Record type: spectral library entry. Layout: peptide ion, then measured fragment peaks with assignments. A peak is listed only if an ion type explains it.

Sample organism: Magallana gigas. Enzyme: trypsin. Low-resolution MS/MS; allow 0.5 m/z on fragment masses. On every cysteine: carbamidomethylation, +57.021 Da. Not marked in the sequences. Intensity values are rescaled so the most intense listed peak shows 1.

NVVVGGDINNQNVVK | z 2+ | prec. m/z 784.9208
  pk 313.2 0.375 b3
  pk 412.4 0.131 b4
  pk 579.4 0.169 y11^2
  pk 587.5 0.109 y5
  pk 629.0 0.336 y12^2
  pk 678.5 0.882 y13^2
  pk 701.4 0.123 y6
  pk 737.4 0.100 b8-NH3
  pk 754.4 0.260 b8
  pk 775.6 0.521 precursor-H2O^2
  pk 815.5 0.344 y7
  pk 816.4 0.120 y7 isotope
  pk 928.6 0.133 y8
  pk 1043.5 0.124 y9
  pk 1100.5 0.364 y10
  pk 1101.5 0.097 y10 isotope
  pk 1110.6 0.095 b11
  pk 1157.6 1.000 y11
  pk 1158.6 0.449 y11 isotope
  pk 1256.6 0.448 y12
  pk 1257.7 0.312 y12 isotope
  pk 1323.6 0.133 b13
  pk 1355.8 0.116 y13
  pk 1422.8 0.133 b14
  pk 1423.8 0.115 b14 isotope
Estimated confidence: 99%

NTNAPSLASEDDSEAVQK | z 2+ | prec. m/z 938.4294
  pk 401.2 0.299 b4
  pk 445.3 0.089 y4
  pk 661.5 0.074 y6
  pk 681.4 0.120 b7-NH3
  pk 738.6 0.396 y14^2
  pk 752.4 0.203 b8-NH3
  pk 753.4 0.092 b8-NH3 isotope
  pk 769.5 0.104 b8
  pk 774.2 0.273 y15^2
  pk 776.5 0.080 y7
  pk 831.1 0.161 y16^2
  pk 881.5 0.113 y17^2
  pk 891.5 0.125 y8
  pk 892.6 0.080 y8 isotope
  pk 929.6 0.126 precursor-H2O^2
  pk 1020.5 0.122 y9
  pk 1021.6 0.066 y9 isotope
  pk 1107.5 0.612 y10
  pk 1108.5 0.315 y10 isotope
  pk 1178.5 0.549 y11
  pk 1179.5 0.329 y11 isotope
  pk 1291.7 0.102 y12
  pk 1292.7 0.078 y12 isotope
  pk 1475.7 1.000 y14
  pk 1476.7 0.804 y14 isotope
  pk 1546.8 0.099 y15
  pk 1547.8 0.086 y15 isotope
  pk 1601.7 0.061 b16
Estimated confidence: 99%

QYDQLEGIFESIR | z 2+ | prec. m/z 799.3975
  pk 375.3 0.042 y3
  pk 504.3 0.060 y4
  pk 518.2 0.056 b4-NH3
  pk 519.2 0.022 b4-NH3 isotope
  pk 631.4 0.093 b5-NH3
  pk 632.3 0.027 b5-NH3 isotope
  pk 648.3 0.025 b5
  pk 651.4 0.289 y5
  pk 652.4 0.089 y5 isotope
  pk 760.4 0.058 b6-NH3
  pk 761.3 0.025 b6-NH3 isotope
  pk 764.5 0.032 y6
  pk 777.3 0.035 b6
  pk 778.4 0.021 b6 isotope
  pk 790.7 1.000 precursor-H2O^2
  pk 817.4 0.057 b7-NH3
  pk 818.4 0.021 b7-NH3 isotope
  pk 821.5 0.200 y7
  pk 822.5 0.082 y7 isotope
  pk 930.5 0.063 b8-NH3
  pk 931.5 0.043 b8-NH3 isotope
  pk 947.4 0.049 b8
  pk 950.5 0.176 y8
  pk 951.5 0.079 y8 isotope
  pk 1063.5 0.066 y9
  pk 1064.5 0.031 y9 isotope
  pk 1077.5 0.021 b9-NH3
  pk 1223.5 0.020 b10
  pk 1306.7 0.045 y11
  pk 1307.6 0.025 y11 isotope
Estimated confidence: 99%